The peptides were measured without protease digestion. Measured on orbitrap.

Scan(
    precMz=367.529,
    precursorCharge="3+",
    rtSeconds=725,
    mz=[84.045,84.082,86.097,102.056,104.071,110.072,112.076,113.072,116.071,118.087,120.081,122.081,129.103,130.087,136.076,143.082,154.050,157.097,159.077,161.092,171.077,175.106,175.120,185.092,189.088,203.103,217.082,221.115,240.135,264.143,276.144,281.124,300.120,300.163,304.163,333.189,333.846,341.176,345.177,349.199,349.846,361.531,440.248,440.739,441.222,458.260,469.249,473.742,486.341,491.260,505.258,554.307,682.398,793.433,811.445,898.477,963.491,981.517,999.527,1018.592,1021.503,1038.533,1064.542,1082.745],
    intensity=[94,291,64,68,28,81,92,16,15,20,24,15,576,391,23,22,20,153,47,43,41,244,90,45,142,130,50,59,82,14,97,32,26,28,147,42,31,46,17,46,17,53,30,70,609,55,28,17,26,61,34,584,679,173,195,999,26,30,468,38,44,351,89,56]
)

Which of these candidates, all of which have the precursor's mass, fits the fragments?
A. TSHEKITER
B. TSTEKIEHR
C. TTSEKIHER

C (TTSEKIHER). Matches among the b and y ions: 4 for A, 8 for B and 10 for C.

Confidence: 99%
Fragment matches: imm(E-18) (84.05), imm(K-17) (84.08), imm(L/I) (86.10), imm(E) (102.06), imm(H) (110.07), TS-28 internal (161.09), TS-18 internal (171.08), a2 (175.11), y1 (175.12), b2-18 (185.09), TS internal (189.09), b2 (203.10), SE internal (217.08), y3(2+) (221.12), y7(3+) (300.16), y2 (304.16), y5-17(2+) (333.19), y8(3+) (333.85), SEK internal (345.18), y7-18(2+) (440.74), y3 (441.22), SEKI internal (458.26), y8-18(2+) (491.26), y4 (554.31), y5 (682.40), y6-18 (793.43), y6 (811.45), y7 (898.48), y8-18 (981.52), y8 (999.53)